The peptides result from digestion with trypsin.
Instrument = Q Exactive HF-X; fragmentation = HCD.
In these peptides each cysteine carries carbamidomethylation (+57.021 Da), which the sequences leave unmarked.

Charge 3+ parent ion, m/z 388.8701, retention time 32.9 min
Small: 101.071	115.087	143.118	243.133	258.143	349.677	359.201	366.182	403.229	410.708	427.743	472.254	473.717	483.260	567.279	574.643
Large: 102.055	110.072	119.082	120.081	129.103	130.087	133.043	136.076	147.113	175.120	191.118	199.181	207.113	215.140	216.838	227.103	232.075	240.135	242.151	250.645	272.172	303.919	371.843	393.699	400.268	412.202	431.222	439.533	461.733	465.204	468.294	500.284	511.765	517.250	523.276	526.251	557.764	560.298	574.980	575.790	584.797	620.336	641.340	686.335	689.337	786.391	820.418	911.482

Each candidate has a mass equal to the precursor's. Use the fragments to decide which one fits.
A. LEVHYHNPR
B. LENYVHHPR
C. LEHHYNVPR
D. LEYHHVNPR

A = LEVHYHNPR. The matched b and y ions number 9 for A, 5 for B, 6 for C and 5 for D.

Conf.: 99%
Identified fragments:
immonium Y: 136.08
y1: 175.12
immonium H: 110.07
y5: 686.34
a2: 215.14
y6++: 412.20
y4: 523.28
y2: 272.17
y8++: 526.25
immonium E: 102.06
y8-H2O++: 517.25
y7++: 461.73
b4++: 240.14
b2: 243.13
Probably co-isolated: FACPECPKR (3+, m/z 388.85): y3 400.27, y4 560.30, y5 689.34, y6 786.39